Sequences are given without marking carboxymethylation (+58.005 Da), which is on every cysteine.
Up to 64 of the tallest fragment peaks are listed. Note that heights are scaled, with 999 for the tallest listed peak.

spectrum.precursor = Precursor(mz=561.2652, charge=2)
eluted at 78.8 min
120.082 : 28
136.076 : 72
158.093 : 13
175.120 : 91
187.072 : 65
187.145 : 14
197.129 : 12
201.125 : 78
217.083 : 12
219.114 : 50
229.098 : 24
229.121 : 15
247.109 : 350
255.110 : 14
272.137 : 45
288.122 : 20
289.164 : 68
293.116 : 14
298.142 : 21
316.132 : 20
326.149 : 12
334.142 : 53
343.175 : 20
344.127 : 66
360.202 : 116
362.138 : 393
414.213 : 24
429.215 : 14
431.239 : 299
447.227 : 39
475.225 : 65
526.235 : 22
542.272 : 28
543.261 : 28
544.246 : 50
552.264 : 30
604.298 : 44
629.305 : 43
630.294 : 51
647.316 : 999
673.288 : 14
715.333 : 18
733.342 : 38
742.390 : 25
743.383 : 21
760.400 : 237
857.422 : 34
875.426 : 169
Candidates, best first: {"[Formyl]-FADLSEAANR": "85%"}
Modified residues: formylation on the N-terminus
Mass error: +0.8 ppm
Intensity explained: 92%
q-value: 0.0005
Precursor neutral mass: 1120.516 Da
Stretches of unproven order: F1-A2, S5-E6
Marked peaks: 120.08 is immonium F | 158.09 is y1-NH3 | 175.12 is y1 | 187.07 is int(AD) | 201.13 is int(LS) | 217.08 is int(SE) | 219.11 is a2 | 229.10 is b2-H2O | 229.12 is int(DL) | 247.11 is b2 | 272.14 is y2-NH3 | 288.12 is int(SEA) | 289.16 is y2 | 334.14 is a3 | 343.18 is y3-NH3 | 344.13 is b3-H2O | 360.20 is y3 | 362.14 is b3 | 414.21 is y4-NH3 | 429.22 is y8-H2O²⁺ | 431.24 is y4 | 447.23 is a4 | 475.23 is b4 | 542.27 is y5-H2O | 543.26 is y5-NH3 | 544.25 is b5-H2O | 552.26 is precursor-H2O²⁺ | 629.31 is y6-H2O | 630.29 is y6-NH3 | 647.32 is y6 | 673.29 is b6-H2O | 742.39 is y7-H2O | 760.40 is y7 | 857.42 is y8-H2O | 875.43 is y8

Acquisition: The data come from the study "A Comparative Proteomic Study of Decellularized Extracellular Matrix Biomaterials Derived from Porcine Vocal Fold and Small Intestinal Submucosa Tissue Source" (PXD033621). Source species: Sus scrofa. Recorded for this sample: material: vocal fold; treatment: decellularized. enzyme=trypsin. Recorded on Orbitrap Fusion.